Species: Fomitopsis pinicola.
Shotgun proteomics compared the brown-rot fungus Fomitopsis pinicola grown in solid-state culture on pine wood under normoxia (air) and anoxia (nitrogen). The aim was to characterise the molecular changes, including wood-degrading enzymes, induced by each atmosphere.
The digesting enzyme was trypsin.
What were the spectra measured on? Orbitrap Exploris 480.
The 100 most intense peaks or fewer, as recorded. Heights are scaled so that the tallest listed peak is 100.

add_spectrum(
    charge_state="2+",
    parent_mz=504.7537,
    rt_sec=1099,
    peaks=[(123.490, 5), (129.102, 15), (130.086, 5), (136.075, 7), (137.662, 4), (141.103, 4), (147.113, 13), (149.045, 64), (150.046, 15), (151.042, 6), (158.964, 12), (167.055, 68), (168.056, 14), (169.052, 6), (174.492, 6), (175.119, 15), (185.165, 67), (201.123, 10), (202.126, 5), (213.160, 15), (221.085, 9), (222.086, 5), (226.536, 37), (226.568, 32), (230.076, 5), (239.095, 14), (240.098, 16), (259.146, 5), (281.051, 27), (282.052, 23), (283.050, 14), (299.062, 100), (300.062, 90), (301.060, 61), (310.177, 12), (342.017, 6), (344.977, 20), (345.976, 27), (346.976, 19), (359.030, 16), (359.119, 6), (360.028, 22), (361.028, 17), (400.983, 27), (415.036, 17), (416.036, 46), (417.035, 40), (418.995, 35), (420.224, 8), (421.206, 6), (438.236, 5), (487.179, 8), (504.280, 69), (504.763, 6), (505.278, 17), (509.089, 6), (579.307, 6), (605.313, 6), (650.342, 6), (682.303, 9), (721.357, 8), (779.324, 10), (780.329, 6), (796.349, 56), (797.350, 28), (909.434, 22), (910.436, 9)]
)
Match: VLNDEQYK (very strong)
Formula: C44H69N11O16 | Monoisotopic mass: 1007.4924 Da | Precursor mass error: +0.5 ppm | Observed mass: 1007.493 Da | Residues whose order the peaks leave open: D4-E5
Ion assignments: 147.113 [y1]; 310.177 [y2]; 438.236 [y3]; 682.303 [y5]; 796.349 [y6]; 909.434 [y7]; 213.160 [b2]; 129.102 [y1-H2O]; 130.086 [y1-NH3]; 420.224 [y3-H2O]; 421.206 [y3-NH3]; 779.324 [y6-NH3]; 185.165 [a2]; 359.119 [int(NDE)]; 487.179 [int(NDEQ)]; 136.075 [Y immonium]; 780.329 [y6-NH3 13C]; 797.350 [y6 13C]; 910.436 [y7 13C]